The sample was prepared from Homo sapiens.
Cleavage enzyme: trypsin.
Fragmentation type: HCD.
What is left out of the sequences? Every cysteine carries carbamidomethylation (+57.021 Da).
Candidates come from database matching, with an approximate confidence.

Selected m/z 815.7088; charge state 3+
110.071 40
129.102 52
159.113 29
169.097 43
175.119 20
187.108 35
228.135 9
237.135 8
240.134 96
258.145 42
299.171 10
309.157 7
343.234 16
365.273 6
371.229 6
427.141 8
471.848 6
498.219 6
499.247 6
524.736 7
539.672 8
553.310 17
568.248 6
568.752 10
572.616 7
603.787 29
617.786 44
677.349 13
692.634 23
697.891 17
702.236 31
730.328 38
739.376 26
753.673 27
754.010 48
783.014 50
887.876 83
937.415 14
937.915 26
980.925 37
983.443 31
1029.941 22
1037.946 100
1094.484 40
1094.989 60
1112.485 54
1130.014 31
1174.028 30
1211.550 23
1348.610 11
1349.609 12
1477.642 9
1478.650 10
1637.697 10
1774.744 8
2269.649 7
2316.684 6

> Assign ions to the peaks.
y4 at 553.310, y6 at 739.376, y8 at 983.443, y9 at 1112.485, y10 at 1211.550, y11 at 1348.610, y12 at 1477.642, y13 at 1637.697, y14 at 1774.744, y14^2 at 887.876, y15^2 at 937.415, y16^2 at 980.925, y17^2 at 1037.946, y18^2 at 1094.484, y19^2 at 1130.014, y19^3 at 753.673, b2 at 187.108, b3 at 258.145, b4 at 371.229, b11^2 at 617.786, y1-H2O at 129.102, y12-H2O^2 at 730.328, b2-H2O at 169.097, b3-H2O at 240.134, a2 at 159.113, a4 at 343.234, internal-LN at 228.135, internal-VH at 237.135, internal-ALN at 299.171, internal-HCE at 427.141, imm. H at 110.071, y19^3 iso1 at 754.010, y15^2 iso1 at 937.915, y18^2 iso1 at 1094.989, y11 iso1 at 1349.609, y12 iso1 at 1478.650

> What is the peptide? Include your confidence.
VSALNSVHCEHVEDEGESRYK, 99%